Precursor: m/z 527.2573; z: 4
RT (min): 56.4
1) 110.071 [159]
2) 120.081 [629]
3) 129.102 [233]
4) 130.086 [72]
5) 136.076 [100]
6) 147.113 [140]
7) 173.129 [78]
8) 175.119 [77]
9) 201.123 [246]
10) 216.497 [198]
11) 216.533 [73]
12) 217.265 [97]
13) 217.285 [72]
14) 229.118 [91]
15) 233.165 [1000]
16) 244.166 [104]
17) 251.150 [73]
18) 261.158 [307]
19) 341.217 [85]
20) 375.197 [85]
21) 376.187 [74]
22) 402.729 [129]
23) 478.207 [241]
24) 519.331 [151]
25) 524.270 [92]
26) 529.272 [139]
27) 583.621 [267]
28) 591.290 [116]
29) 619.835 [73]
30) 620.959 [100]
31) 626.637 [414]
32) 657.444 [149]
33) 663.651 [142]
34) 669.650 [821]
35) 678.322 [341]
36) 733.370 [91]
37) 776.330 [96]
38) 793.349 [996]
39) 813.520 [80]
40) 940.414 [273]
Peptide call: VEEVRDAMENEMRTQLR, probability 90%
PTMs: none | Molecular formula: C84H144N28O31S2 | Calculated monoisotopic mass: 2104.9994 Da | Bonds covered: 6 of 16 | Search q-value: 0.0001 | Protein match: MICOS complex subunit Mic60 (Immt, Q8CAQ8) | Position in protein: 467-483 | Residues whose order the peaks leave open: V4-E9, N10-E11, M12-L16
What each peak is: 175.119 -> y1, 201.123 -> a2, 229.118 -> b2, 402.729 -> y6^2+, 524.270 -> y8^2+, 583.621 -> y14^3+, 626.637 -> y15^3+, 669.650 -> y16^3+
Probably co-isolated: LFDSICNNK (2+, m/z 527.26): 147.113 -> y1, 261.158 -> b2, 375.197 -> y3, 376.187 -> b3, 478.207 -> y4, 591.290 -> y5, 678.322 -> y6, 793.349 -> b7, 940.414 -> y8

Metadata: Organism of origin: Mus musculus. Sample details: strain: C57BL/10J; extract: SDS lysate, MED FASP LysC and trypsin digest. The protein sample was treated with trypsin for digestion. For these measurements the instrument was Q Exactive HF and fragmentation was done by HCD.